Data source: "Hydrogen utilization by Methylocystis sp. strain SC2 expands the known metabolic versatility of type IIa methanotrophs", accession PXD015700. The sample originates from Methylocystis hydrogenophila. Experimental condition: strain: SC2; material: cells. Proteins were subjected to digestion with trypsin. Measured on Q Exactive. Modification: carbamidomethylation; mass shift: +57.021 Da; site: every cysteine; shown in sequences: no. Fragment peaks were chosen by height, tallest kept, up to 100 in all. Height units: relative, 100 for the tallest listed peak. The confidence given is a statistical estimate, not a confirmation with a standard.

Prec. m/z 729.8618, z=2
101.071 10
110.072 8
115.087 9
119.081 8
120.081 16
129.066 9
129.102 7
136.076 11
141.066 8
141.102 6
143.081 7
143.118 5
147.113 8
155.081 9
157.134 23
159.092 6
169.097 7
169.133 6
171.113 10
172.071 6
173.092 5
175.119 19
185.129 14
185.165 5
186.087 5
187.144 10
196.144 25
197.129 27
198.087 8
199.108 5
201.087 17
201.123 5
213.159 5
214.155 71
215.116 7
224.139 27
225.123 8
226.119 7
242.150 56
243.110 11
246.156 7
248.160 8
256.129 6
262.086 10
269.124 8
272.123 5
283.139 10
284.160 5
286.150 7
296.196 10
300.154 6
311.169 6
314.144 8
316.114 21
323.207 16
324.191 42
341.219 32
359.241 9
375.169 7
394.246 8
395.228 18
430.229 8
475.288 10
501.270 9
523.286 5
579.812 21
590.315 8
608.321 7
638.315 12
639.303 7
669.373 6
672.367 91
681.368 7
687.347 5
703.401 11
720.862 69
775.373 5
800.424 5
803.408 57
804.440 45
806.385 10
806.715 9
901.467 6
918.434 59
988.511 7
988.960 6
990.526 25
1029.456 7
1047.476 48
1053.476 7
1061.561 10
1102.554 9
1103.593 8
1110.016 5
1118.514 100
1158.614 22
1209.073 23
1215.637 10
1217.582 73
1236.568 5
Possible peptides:
1. QLVAEDMPSELAR	90%
Mods: none | Molecular formula: C61H103N17O22S | Calculated monoisotopic mass: 1457.7184 Da | Precursor error: -6.4 ppm | Matched intensity: 60% | Bond coverage: 9 of 12
Assigned peaks:
ion	m/z
y10	1118.514
y6	672.367
y11	1217.582
a2	214.155
precursor-H2O²⁺	720.862
y8	918.434
y7	803.408
b2	242.150
y9	1047.476
b3-NH3	324.191
b3	341.219
b2-H2O	224.139
int LA-CO	157.134
int AED	316.114
y1	175.119
b4-NH3	395.228
int AE	201.087
b3-H2O	323.207
int LA	185.129
b6-H2O	638.315
int VA	171.113
a1	101.071
y3	359.241
b4-H2O	394.246
b2-NH3	225.123
b6-NH3	639.303
y2	246.156
int VAE	300.154
int AE-CO	173.092
int VA-CO	143.118
b5-H2O	523.286
int LV-CO	185.165
int LV	213.159